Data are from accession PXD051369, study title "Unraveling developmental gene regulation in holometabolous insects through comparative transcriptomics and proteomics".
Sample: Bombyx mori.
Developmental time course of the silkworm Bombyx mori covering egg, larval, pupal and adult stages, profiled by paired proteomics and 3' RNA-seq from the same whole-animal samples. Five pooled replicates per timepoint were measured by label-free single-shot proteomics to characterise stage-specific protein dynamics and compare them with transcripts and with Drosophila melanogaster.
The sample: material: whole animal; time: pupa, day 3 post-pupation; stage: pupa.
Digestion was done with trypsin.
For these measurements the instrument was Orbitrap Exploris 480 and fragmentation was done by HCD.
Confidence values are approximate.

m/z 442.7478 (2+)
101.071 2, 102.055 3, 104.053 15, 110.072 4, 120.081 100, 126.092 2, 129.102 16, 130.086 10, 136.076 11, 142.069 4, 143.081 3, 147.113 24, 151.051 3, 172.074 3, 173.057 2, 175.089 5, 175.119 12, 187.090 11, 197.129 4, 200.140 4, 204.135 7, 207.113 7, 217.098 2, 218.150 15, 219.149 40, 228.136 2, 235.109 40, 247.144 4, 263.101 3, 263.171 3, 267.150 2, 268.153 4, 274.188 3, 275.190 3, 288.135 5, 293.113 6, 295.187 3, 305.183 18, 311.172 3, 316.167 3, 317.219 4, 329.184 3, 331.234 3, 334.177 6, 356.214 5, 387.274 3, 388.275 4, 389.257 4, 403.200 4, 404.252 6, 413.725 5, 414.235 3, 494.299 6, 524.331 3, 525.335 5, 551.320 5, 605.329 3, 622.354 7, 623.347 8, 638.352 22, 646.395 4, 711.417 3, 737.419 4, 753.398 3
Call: FVSFVSAK
ID confidence: very high
Mods: none
Monoisotopic mass: 883.4804 Da
Explained intensity: 61%
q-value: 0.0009
Observed mass: 883.481 Da
Order taken from the database: none
Peak annotations:
120.081,immonium F
129.102,y1-H2O+
130.086,y1-NH3+
147.113,y1+
200.140,y2-H2O+
207.113,SF-CO internal
217.098,SF-H2O internal
218.150,y2+
219.149,a2+
235.109,SF internal
247.144,b2+
305.183,y3+
316.167,b3-H2O+
334.177,b3+
404.252,y4+
551.320,y5+
638.352,y6+
737.419,y7+